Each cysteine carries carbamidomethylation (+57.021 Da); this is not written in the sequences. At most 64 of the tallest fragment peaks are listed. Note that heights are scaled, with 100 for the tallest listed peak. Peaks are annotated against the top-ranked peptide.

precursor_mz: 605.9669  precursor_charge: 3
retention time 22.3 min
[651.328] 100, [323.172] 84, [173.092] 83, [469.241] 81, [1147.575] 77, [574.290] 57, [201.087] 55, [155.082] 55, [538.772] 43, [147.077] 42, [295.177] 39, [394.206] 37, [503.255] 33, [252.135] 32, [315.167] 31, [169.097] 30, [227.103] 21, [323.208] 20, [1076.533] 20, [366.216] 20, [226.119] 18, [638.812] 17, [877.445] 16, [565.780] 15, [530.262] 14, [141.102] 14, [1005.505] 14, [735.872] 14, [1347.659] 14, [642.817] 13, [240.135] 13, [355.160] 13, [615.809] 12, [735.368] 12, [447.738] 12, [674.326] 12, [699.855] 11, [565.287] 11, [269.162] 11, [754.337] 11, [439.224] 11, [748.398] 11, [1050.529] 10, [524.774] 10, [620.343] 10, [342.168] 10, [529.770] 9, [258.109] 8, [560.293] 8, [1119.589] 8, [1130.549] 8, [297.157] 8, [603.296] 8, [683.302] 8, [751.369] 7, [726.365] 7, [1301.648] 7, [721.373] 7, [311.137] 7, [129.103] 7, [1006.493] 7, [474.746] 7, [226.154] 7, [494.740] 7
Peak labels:
y2 +AG 147.077
y4 +PA 315.167
y6 +PG 469.241
b2 +AE 201.087
b9^2 474.746
b11^2 +EQ 603.296
b12^2 +A 638.812
b13 +A 1347.659
b13^2 674.326
b15^2 +PG 751.369
y4-18 297.157
b10-18^2 530.262
a2 173.092
internal APG 226.119
internal AAP 240.135
internal PGP 252.135
internal APGP 323.172
internal PPK 323.208
internal PEQ 355.160
internal PPKAPE 620.343
internal PEQEQA 683.302
Ranking:
1) AEPPKAPEQEQAAPGPAAG, high
Mods: none
Error: -0.6 ppm
Matched intensity: 40%
Bond coverage: 7 of 18
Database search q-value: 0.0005
Precursor neutral mass: 1814.879 Da

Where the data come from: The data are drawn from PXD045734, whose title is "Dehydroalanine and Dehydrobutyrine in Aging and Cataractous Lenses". Sample: Homo sapiens. The peptides result from digestion with trypsin. Fragmentation was carried out by HCD, with Q Exactive as the instrument.